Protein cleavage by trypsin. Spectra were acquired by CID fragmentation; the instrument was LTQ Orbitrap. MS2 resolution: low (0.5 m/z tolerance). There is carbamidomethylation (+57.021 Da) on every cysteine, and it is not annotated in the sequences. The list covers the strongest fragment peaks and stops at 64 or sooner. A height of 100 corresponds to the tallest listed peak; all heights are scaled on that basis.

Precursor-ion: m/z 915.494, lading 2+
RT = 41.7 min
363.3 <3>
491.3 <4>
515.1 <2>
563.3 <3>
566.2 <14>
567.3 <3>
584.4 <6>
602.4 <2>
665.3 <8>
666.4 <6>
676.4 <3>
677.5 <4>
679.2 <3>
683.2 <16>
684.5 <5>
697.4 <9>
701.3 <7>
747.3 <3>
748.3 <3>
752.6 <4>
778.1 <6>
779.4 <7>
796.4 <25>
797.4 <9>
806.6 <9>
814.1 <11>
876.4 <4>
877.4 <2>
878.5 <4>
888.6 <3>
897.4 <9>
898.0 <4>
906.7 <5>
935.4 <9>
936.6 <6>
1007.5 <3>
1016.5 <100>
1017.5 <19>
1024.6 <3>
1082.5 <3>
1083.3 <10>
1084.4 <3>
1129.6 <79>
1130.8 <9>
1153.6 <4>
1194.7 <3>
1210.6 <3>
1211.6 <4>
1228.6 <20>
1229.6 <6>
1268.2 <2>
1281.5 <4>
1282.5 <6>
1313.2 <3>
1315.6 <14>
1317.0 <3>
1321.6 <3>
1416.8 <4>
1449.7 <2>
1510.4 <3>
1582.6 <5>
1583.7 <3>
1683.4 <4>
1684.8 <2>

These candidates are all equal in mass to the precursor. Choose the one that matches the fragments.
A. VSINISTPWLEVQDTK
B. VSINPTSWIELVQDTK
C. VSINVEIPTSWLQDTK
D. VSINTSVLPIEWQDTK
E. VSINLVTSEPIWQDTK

VSINTSVLPIEWQDTK (D).

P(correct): 90%
Annotation: y8 (1016.5), y9 (1129.6), b8-H2O (796.4), y10 (1228.6), y8 iso1 (1017.5), b7-H2O (683.2), y11 (1315.6), b7 (701.3), y10 iso1 (1229.6), b11 (1153.6), y12 (1416.8), y10-NH3 (1211.6), y4 (491.3), y3 (363.3), b10 (1024.6), y10-H2O (1210.6), b10-NH3 (1007.5), b12-H2O (1321.6), b13-H2O (1449.7), b5 (515.1), b6 (602.4)